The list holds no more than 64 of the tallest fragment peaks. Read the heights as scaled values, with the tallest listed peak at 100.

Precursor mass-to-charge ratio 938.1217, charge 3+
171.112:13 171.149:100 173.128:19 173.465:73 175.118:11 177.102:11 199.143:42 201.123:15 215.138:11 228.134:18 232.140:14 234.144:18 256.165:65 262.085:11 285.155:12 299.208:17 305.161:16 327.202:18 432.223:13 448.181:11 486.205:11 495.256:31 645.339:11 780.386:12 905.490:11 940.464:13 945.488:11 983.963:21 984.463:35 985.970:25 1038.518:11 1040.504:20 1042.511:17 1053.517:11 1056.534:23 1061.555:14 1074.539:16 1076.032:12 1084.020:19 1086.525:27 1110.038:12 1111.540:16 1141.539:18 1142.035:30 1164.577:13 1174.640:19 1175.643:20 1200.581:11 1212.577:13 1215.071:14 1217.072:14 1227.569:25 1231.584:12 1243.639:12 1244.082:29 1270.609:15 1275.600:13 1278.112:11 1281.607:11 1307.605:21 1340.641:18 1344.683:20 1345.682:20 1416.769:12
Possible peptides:
1. VVGAGFDSLSNYYVLGM[+15.9949]KDEGVNFSK (almost certain)
Modified residues: oxidation on M17
Error: +0.3 ppm
Share of listed intensity explained: 46%
Cleavages seen: 13 of 25
Observed mass: 2811.343 Da
Residues the ladder does not order: S10-V14, G16-D19, E20-V22, N23-F24, S25-K26
Annotated peaks: a2 at 171.149; b2 at 199.143; internal VGA at 228.134; y2 at 234.144; b3 at 256.165; internal VGAG at 285.155; a4 at 299.208; b4 at 327.202; y4 at 495.256; y7 at 780.386; y17++ at 983.963; y17++ M+1 at 984.463; y18++ at 1040.504; y19++ at 1084.020; y20++ at 1141.539; y20++ M+1 at 1142.035; y21++ at 1215.071; y11 at 1227.569; y24-CH4SO++ at 1275.600; b24-NH3++ at 1281.607; y24++ at 1307.605; y12 at 1340.641

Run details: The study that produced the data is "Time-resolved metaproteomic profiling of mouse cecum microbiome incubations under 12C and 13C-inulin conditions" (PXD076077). Digestion protease: trypsin. How were the spectra acquired? On Orbitrap Fusion, using HCD.